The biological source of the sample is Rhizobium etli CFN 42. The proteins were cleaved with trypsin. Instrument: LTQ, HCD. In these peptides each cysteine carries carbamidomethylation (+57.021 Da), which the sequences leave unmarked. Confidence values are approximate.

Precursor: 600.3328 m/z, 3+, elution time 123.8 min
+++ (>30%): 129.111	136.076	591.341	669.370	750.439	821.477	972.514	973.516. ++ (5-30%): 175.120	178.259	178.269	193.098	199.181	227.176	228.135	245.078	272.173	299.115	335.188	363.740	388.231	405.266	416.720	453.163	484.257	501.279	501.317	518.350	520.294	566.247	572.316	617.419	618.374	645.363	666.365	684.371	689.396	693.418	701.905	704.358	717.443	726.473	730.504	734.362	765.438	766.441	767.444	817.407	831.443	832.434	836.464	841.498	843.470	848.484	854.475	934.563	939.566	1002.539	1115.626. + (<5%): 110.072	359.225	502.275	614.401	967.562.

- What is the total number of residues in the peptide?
  It contains 17 residues.

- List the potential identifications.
  VQAGQSIIGLYPATQPR
How sure: 99%

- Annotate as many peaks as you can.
  136.076 imm Y
175.120 y1+
228.135 b2+
272.173 y2+
335.188 y6++
416.720 y7++
484.257 b5+
501.279 y4+
572.316 y5+
666.365 b7-H2O+
669.370 y6+
684.371 b7+
832.434 y7+
836.464 b9-H2O+
854.475 b9+
939.566 a10+
967.562 b10+
1002.539 y9+
1115.626 y10+

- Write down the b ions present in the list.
  b2, b5, b7, b9 and b10.

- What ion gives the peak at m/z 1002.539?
  m/z 1002.539 is assigned as y9+, that is, the last 9 residues (GLYPATQPR), charge 1+.

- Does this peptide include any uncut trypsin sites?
  Zero.